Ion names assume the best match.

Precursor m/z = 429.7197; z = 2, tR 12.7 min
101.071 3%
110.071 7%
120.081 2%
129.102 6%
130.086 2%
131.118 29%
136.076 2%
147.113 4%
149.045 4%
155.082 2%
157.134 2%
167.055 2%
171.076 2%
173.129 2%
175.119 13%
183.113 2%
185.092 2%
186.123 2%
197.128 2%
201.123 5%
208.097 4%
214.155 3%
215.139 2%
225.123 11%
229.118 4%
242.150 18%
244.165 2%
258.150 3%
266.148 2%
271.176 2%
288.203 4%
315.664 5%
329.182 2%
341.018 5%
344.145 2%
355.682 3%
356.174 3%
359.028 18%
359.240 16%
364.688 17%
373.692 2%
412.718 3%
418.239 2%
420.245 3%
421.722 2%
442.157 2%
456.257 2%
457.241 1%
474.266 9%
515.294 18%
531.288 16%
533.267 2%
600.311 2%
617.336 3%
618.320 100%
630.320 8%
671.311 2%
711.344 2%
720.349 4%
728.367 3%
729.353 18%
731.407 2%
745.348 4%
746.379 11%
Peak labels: y1 = 175.119 | y4 = 418.239 | y5 = 515.294 | y5^2 = 258.150 | y6 = 630.320 | y6^2 = 315.664 | y7 = 745.348 | b2 = 229.118 | b3 = 344.145 | a2 = 201.123
Peptide call: IDDPGVSR
Estimated confidence: 0.90
Alternative assignments: none close
Mods: none
Elemental formula: C35H59N11O14
Precursor mass error: +0.6 ppm
Intensity explained: 15%
Bonds covered: 5 of 7
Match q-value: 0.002

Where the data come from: The protease used was trypsin. Recorded with HCD fragmentation (instrument: Orbitrap Exploris 480).